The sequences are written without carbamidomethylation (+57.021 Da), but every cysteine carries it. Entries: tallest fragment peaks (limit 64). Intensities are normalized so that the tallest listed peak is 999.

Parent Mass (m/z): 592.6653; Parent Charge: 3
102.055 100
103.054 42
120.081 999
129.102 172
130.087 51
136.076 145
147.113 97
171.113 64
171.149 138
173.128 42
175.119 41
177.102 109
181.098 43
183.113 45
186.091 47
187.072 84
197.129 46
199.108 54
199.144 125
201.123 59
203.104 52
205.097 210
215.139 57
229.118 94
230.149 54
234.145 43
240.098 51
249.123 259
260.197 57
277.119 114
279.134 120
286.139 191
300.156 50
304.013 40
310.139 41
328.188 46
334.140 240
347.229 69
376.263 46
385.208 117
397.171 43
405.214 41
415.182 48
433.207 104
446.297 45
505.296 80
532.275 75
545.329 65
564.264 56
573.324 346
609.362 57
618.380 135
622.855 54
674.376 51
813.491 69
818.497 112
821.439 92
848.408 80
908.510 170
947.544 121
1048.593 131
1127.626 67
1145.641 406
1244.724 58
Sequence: FGEVVVPTESIIETKK
Assignment confidence: high
Mods: none
Formula: C81H134N18O26
Mass error: +1.4 ppm
Intensity explained: 71%
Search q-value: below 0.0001
Observed mass: 1774.974 Da
Residues the ladder does not order: F1-G2, S10-I11, E13-K15
Marked peaks: 120.08 (immonium F), 1145.64 (y10), 573.32 (y10++), 334.14 (b3), 205.10 (b2), 286.14 (internal GEV), 129.10 (y1-H2O), 171.15 (internal VV-CO), 618.38 (y5), 1048.59 (y9), 199.14 (internal VV), 947.54 (y8), 385.21 (internal GEVV), 818.50 (y7), 177.10 (a2), 433.21 (b4), 102.06 (immonium E), 147.11 (y1), 229.12 (internal EV), 187.07 (internal GE), 505.30 (y4), 532.28 (b5), 1127.63 (y10-H2O), 171.11 (internal PT-CO), 201.12 (internal SI), 1244.72 (y11), 230.15 (internal TK), 199.11 (internal PT), 622.86 (y11++), 130.09 (y1-NH3), 415.18 (internal PTES), 197.13 (internal VP), 328.19 (internal EVV), 183.11 (internal SI-H2O), 181.10 (internal PT-H2O), 173.13 (internal SI-CO), 405.21 (a4)

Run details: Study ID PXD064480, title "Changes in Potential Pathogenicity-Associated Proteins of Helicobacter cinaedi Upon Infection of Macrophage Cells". organism=Helicobacter cinaedi CCUG 18818 = ATCC BAA-847. The sample: strain: ATCC BAA-847. Protease for the digest: trypsin. Acquisition was done on Q Exactive HF.